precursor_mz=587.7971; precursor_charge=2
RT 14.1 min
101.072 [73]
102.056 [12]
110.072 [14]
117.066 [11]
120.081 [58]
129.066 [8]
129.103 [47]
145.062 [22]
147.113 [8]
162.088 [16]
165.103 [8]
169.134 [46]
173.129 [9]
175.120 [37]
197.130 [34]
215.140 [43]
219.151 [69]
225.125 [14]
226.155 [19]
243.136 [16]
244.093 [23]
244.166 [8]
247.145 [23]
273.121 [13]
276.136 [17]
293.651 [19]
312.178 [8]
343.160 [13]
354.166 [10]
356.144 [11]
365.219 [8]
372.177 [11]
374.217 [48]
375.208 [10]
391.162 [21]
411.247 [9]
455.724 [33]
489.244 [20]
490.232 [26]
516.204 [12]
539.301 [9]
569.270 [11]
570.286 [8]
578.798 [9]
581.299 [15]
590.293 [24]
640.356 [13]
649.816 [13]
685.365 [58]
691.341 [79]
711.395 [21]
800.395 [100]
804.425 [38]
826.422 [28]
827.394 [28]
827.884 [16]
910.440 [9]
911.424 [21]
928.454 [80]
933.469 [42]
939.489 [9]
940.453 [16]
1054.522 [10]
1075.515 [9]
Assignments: [(175.120, "y1 +R"), (374.217, "y3 +QA"), (489.244, "y4 +D"), (293.651, "y5^2 +P"), (685.365, "y6 +V"), (800.395, "y7 +D"), (928.454, "y8 +Q"), (1075.515, "y9 +F"), (247.145, "b2 +VF"), (375.208, "b3 +Q"), (490.232, "b4 +D"), (569.270, "y5-NH3"), (910.440, "y8-H2O"), (455.724, "y8-H2O^2"), (911.424, "b8-H2O"), (219.151, "a2"), (578.798, "p-H2O^2"), (169.134, "int VP-CO"), (197.130, "int VP"), (244.093, "int QD"), (276.136, "int FQ"), (343.160, "int QDV"), (391.162, "int FQD"), (101.072, "immonium Q"), (120.081, "immonium F")]
Best hit: VFQDVPDQAR
Certainty: very strong
Modifications: none
Formula: C51H79N15O17
Precursor mass error: +1.5 ppm
Intensity explained: 55%
From protein: DUF6385 domain-containing protein (DEACI_0546, A0A8S0WM21)
Location: 6-15
Neutral mass: 1173.580 Da
Residues whose order the peaks leave open: Q8-A9

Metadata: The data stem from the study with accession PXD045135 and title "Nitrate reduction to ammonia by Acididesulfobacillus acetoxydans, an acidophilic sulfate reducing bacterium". Species: Acididesulfobacillus acetoxydans. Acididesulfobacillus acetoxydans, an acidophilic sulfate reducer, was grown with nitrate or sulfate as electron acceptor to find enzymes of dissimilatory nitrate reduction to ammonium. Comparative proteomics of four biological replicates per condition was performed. Experimental condition: strain: DSM 29876; material: cells; medium: anoxic basal medium with glycerol and yeast extract; time: mid-exponential phase; treatment: nitrate as electron acceptor (20 mM nitrate). For digestion, trypsin was used. Peptides were fragmented with HCD and the spectra were recorded on Orbitrap Exploris 480.